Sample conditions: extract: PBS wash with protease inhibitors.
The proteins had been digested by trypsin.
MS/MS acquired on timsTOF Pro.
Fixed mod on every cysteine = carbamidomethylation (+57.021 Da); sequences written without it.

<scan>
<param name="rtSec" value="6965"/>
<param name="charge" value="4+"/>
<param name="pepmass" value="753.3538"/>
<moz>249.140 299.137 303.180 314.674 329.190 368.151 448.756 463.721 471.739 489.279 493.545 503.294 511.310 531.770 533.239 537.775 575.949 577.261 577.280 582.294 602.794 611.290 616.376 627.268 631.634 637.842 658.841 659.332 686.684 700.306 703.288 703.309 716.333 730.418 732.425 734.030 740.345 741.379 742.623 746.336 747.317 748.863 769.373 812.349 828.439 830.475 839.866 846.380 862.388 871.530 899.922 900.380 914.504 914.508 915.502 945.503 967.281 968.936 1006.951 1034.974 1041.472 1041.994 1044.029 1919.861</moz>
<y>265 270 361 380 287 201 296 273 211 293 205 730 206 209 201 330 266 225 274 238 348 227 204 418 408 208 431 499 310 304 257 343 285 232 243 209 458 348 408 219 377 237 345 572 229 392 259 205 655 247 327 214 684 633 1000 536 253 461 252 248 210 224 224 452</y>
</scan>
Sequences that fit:
1. HNHGFMWNEHLGYVLTCPSNLGTGLR: 0.45
2. HNHGFM[+15.9949]WNEHLGFVLTCPSNLGTGLR: 0.10
Peak identities under the best match: 503.294: y5 | 616.376: y6 | 730.418: y7 | 914.504: y9 | 537.775: y10^2+ | 812.349: b13^2+ | 1919.861: b16-NH3 | 748.863: p-H2O^4+